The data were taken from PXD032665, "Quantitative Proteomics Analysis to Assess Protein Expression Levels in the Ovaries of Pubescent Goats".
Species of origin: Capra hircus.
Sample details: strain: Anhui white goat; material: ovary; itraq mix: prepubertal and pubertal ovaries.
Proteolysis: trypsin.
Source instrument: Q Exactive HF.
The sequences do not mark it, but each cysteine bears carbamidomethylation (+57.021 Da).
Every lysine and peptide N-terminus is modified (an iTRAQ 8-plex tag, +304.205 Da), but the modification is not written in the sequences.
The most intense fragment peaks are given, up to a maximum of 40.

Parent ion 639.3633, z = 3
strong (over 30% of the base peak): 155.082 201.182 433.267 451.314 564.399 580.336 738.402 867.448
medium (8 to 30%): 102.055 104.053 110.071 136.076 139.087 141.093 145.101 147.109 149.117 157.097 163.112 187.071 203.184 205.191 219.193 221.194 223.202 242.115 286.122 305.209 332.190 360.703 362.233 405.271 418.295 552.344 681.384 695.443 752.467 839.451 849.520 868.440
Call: GAFTGEISPGMIK 99%
Monoisotopic mass: 1915.0698 Da
Backbone bonds with an ion: 11 of 12
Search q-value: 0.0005
Residues whose order the peaks leave open: I7-S8
Fragment assignments: 102.055 -> E immonium; 104.053 -> M immonium; 155.082 -> internal PG; 187.071 -> internal GE; 242.115 -> internal SPG; 286.122 -> internal PGM; 305.209 -> cleaved tag; 362.233 -> b1; 405.271 -> a2; 433.267 -> b2; 451.314 -> y1; 552.344 -> a3; 564.399 -> y2; 580.336 -> b3; 681.384 -> b4; 695.443 -> y3; 738.402 -> b5; 752.467 -> y4; 839.451 -> a6; 849.520 -> y5; 867.448 -> b6